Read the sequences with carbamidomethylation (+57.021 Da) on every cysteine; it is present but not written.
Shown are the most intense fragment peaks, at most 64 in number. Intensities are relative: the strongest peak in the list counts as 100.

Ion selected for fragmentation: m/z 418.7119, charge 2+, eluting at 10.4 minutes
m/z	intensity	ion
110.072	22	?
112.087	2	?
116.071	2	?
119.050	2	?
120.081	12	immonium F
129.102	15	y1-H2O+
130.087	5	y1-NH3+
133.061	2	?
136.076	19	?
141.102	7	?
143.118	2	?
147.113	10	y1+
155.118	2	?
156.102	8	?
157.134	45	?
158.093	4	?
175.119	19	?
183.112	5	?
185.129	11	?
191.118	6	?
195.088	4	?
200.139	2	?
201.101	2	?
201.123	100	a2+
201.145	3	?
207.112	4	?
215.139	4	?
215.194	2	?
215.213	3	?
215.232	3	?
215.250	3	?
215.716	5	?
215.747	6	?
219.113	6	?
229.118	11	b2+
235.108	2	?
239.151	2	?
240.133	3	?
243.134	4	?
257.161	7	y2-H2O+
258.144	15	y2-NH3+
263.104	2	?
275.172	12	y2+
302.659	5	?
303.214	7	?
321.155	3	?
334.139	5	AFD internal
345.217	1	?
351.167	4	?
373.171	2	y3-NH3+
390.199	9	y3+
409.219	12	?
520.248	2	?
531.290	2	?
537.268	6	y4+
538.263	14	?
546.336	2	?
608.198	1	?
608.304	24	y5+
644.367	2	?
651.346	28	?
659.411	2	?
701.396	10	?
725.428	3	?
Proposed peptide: DIAFDQK, probability 0.99
Formula: C37H57N9O13
Calculated monoisotopic mass: 835.4076 Da
Backbone bonds with an ion: 5 of 6
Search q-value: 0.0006
Precursor neutral mass: 835.409 Da
Order not shown by the fragments: D1-I2

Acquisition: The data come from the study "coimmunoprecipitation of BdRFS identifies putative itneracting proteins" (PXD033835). The specimen is from Brachypodium distachyon. Sample conditions: material: leaf; health: healthy; extract: co-immunoprecipitation eluate, in-gel trypsin digest. Digestion enzyme: trypsin. Note that the data were acquired on Q Exactive HF with HCD fragmentation.